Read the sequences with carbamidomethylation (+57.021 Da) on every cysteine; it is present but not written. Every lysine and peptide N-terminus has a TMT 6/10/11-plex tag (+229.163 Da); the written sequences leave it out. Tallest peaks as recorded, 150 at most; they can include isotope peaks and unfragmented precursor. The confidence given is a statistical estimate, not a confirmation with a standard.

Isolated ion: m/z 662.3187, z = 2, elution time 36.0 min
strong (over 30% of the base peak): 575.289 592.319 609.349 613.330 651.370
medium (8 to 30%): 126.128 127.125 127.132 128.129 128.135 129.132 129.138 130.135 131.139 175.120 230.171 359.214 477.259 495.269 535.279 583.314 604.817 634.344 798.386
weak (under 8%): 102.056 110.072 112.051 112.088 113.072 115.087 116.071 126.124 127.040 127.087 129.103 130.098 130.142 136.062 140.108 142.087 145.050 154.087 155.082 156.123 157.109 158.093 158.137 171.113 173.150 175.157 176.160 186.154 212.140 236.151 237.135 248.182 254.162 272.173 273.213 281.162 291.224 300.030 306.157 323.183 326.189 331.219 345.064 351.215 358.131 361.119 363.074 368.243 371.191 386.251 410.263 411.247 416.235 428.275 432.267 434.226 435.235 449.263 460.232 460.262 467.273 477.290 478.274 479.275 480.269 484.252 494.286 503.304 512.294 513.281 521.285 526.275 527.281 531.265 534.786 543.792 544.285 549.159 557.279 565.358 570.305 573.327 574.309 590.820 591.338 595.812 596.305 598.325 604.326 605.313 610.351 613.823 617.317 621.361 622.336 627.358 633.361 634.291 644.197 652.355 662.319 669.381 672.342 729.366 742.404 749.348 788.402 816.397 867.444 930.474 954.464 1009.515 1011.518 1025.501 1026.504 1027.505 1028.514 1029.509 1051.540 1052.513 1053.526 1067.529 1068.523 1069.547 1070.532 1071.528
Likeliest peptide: ETDPGS[Phospho]PRR
Estimated probability: 99%
Next best: none in contention
Modified residues: phosphorylation on S6
Intensity explained: 58%
Protein: Vigilin (Hdlbp, Q8VDJ3)
Protein positions: 939-947
Precursor neutral mass: 1322.623 Da
Stretches of unproven order: none
Fragment ions: 575.289 = b3; 651.370 = y6-98; 613.330 = precursor-98(2+); 175.120 = y1; 129.138 = reporter; 126.128 = reporter; 128.135 = reporter; 130.135 = reporter; 230.171 = intact tag; 127.125 = reporter; 127.132 = reporter; 128.129 = reporter; 129.132 = reporter; 131.139 = reporter; 359.214 = b1; 798.386 = b6-98; 749.348 = y6; 428.275 = y3; 112.088 = imm(R-17); 130.142 = reporter; 331.219 = y2; 557.279 = b3-18; 460.262 = b2; 411.247 = y3-17; 254.162 = internal PR; 729.366 = b5; 662.319 = precursor(2+); 526.275 = b8-98(2+); 326.189 = y6-98(2+); 1051.540 = b8-98; 102.056 = imm(E); 432.267 = a2; 157.109 = y1-18; 158.093 = y1-17; 434.226 = y8-98(2+); 410.263 = y3-18; 867.444 = y8-98; 155.082 = internal PG; 126.124 = reporter; 127.087 = internal PG-28; 672.342 = b4; 634.291 = y5-18

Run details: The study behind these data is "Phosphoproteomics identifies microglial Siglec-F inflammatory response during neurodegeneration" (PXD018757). Derived from Mus musculus. Sample details: method: TMT labelled, phosphopeptide enrichment, LC-MS/MS. Peptides were generated by digestion with trypsin. The spectra were recorded with HCD fragmentation.